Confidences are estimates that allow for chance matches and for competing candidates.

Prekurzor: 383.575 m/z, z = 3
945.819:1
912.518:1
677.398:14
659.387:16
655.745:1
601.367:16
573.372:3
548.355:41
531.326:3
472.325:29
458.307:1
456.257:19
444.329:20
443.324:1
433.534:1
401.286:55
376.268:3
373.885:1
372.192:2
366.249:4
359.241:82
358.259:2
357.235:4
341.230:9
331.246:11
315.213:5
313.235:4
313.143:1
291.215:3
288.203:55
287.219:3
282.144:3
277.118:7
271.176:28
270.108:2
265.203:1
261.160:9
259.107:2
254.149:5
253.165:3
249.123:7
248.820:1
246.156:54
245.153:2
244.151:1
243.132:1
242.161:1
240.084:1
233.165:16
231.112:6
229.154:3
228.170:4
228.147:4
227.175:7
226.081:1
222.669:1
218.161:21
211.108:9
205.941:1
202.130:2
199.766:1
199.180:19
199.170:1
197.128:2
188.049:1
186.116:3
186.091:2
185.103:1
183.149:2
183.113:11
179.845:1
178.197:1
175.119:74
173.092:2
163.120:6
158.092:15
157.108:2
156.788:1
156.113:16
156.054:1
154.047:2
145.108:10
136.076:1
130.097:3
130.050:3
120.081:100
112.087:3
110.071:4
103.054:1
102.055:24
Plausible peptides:
  [iTRAQ4plex]-TLIEFLLR, probability 99%
Monoisotopic mass: 1147.7087 Da; Bond coverage: 7 of 7; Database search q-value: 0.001; Residues whose order the peaks leave open: none
Annotated peaks:
y1: 175.119
y2: 288.203
y3: 401.286
y4: 548.355
y5: 677.398
b1: 246.156
b2: 359.241
b3: 472.325
b4: 601.367
y1-H2O: 157.108
y1-NH3: 158.092
y2-NH3: 271.176
y4-NH3: 531.326
y5-H2O: 659.387
b2-H2O: 341.230
a1: 218.161
a2: 331.246
a3: 444.329
a4: 573.372
int LI-CO: 199.180
int LI: 227.175
int FL-CO: 233.165
int IE: 243.132
int EF-CO: 249.123
int EF-H2O: 259.107
int FL: 261.160
int EF: 277.118
immonium E: 102.055
immonium R-NH3: 112.087
immonium F: 120.081
cleaved tag: 145.108

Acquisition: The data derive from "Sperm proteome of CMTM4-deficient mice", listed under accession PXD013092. Organism(s): Mus musculus. Conditions of this sample: material: sperm; itraq mix: Cmtm4 knockout and wild type. Proteins were cut into peptides with trypsin. Instrument = Q Exactive.